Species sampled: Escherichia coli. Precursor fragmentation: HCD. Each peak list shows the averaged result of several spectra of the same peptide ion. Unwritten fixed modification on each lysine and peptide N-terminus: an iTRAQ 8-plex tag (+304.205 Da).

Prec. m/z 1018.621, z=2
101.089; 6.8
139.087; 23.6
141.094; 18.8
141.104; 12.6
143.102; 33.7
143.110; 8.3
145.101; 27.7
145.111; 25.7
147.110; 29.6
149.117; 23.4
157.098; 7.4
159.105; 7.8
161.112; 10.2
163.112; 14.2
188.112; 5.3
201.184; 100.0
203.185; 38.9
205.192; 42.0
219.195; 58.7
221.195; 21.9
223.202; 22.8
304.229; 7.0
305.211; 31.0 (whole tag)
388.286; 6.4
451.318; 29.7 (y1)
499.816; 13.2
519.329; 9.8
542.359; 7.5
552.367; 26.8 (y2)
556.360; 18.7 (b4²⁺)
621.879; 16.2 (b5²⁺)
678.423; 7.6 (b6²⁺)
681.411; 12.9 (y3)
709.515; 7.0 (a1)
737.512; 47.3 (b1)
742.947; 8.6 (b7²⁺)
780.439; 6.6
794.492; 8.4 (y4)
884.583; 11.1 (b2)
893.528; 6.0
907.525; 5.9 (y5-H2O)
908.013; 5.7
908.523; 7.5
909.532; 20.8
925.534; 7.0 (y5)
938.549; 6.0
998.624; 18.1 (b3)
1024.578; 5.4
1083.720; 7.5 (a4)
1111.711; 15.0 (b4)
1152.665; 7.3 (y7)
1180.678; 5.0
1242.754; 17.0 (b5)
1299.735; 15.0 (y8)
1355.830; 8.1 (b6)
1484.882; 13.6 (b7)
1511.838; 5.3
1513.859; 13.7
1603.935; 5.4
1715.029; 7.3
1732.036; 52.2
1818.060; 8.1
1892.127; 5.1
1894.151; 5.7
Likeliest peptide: KFNLMLETK (near certain)
Mods: only the fixed ones
Elemental formula: C72[13C]21H158N21[15N]3O23S
Matched intensity: 31%
Backbone bonds with an ion: 8 of 8
Taxon: Escherichia coli
Stretches of unproven order: none